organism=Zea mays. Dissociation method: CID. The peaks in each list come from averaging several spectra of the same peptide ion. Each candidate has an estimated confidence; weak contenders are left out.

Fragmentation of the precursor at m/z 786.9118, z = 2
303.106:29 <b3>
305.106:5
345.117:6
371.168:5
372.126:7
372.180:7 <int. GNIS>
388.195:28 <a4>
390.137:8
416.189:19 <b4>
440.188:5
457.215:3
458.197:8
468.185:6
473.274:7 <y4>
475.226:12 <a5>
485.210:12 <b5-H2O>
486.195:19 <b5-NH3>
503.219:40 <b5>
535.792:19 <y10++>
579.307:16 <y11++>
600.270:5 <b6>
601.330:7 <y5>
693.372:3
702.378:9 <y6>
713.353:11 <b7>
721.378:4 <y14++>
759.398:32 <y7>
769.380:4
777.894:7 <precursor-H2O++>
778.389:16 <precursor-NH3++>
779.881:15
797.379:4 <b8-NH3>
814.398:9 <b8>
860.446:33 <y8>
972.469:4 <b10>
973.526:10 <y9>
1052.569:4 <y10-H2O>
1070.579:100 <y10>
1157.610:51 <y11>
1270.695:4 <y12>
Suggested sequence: MGNISPLTGTQGQIR 99%
Modifications: none
Matched intensity: 87%
Cleavages seen: 10 of 14
Source protein: Peroxidase 70 (PER70, A5H452)
Protein's organism: Zea mays
Order not fixed by the main ion series: G2-N3, G12-R15